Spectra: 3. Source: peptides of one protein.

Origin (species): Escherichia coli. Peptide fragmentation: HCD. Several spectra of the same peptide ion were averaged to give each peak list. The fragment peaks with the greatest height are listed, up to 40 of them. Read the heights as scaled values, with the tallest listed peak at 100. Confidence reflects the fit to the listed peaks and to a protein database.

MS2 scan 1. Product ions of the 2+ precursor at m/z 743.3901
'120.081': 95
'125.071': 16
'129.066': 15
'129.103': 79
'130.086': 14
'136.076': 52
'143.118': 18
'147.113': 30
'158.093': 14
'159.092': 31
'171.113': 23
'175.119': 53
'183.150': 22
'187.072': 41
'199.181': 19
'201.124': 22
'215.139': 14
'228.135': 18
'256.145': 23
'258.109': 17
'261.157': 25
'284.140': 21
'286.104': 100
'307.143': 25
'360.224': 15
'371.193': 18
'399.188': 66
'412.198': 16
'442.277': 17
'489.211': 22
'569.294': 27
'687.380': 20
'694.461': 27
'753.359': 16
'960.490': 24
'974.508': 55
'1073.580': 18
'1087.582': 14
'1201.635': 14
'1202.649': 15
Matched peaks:
147.113 → y1
261.157 → y3
360.224 → y4
687.380 → y7
974.508 → y10
286.104 → b3
399.188 → b4
569.294 → b6
129.103 → y1-18
130.086 → y1-17
129.066 → a2
258.109 → a3
371.193 → a4
Candidate peptides:
- [Formyl]-AGELIGMVAQQVGGK: 0.99

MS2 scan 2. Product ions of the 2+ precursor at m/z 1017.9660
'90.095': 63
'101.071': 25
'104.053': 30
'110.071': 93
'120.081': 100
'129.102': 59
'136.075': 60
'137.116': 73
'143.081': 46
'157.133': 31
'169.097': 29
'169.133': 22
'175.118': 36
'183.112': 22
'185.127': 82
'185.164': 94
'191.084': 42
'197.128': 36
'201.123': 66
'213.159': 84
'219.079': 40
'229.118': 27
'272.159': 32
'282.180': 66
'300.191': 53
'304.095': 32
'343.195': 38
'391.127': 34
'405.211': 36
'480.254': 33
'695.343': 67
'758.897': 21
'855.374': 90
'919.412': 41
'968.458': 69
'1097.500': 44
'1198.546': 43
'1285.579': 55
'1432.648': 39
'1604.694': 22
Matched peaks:
185.127 → y1
272.159 → y2
343.195 → y3
480.254 → y4
695.343 → y7
855.374 → y8
968.458 → y9
1097.500 → y10
1198.546 → y11
1285.579 → y12
1432.648 → y13
1604.694 → y15
213.159 → b2
300.191 → b3
282.180 → b3-18
185.164 → a2
183.112 → LS-18 internal
191.084 → SM-28 internal
201.123 → LS internal
219.079 → SM internal
304.095 → MGD internal
391.127 → SMGD internal
104.053 → Imm-M
110.071 → Imm-H
120.081 → Imm-F
Candidate peptides:
- VLSMGDFSTELC[Carbamidomethyl]GGTHASR[Label:13C(6)15N(4)]: 0.99

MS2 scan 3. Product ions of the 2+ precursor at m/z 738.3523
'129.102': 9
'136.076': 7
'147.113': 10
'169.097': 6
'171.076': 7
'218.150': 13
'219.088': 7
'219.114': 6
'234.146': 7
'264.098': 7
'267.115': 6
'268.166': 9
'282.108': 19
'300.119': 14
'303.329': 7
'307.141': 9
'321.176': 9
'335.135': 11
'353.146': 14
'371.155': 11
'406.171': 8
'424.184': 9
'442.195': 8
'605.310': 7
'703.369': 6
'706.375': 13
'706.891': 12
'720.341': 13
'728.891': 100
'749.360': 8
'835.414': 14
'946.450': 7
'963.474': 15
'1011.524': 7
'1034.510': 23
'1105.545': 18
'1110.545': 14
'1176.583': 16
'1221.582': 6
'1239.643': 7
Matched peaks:
147.113 → y1
234.146 → y2
321.176 → y3
706.375 → y7
835.414 → y8
963.474 → y9
1034.510 → y10
1105.545 → y11
1176.583 → y12
300.119 → b2
371.155 → b3
442.195 → b4
129.102 → y1-18
946.450 → y9-17
282.108 → b2-18
353.146 → b3-18
424.184 → b4-18
Candidate peptides:
- [Acetyl]-EQAAAQESANLSSK: 0.99

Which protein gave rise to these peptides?
Alanine--tRNA ligase (alaS, P00957).

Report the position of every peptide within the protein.
VLSMGDFSTELCGGTHASR (655-673), EQAAAQESANLSSK (751-764), AGELIGMVAQQVGGK (828-842).

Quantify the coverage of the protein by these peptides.
Sequence coverage: 48/876 residues, 5%.